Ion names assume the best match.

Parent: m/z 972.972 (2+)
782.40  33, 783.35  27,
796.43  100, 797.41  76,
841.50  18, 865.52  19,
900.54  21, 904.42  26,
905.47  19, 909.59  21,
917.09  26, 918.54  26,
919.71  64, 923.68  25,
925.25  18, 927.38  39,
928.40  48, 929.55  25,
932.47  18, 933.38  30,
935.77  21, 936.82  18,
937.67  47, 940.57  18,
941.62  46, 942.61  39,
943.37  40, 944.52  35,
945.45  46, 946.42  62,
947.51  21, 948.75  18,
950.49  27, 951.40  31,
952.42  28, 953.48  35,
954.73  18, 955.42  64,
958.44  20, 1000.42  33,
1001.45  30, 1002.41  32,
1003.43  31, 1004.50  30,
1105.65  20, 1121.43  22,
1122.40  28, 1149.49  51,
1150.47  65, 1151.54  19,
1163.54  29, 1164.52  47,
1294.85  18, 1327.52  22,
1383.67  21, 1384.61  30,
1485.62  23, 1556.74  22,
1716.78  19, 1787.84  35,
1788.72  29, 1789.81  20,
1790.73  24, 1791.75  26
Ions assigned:
796.43: y4
943.37: y5
1000.42: y6
1163.54: y7
1383.67: y9
782.40: b5
945.45: b6
1002.41: b7
1149.49: b8
927.38: b6-H2O
Leading candidate: [TMT6plex]-C[Carbamidomethyl]ATGYYGFPYC[Carbamidomethyl]K[TMT6plex] (moderate, 75%)

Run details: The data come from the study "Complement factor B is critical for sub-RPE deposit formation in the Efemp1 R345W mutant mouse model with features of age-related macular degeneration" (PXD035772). The sample was taken from Mus musculus. The protein sample was treated with trypsin for digestion. Setup: Orbitrap Fusion Lumos, CID. Low-resolution MS/MS; allow 0.5 m/z on fragment masses.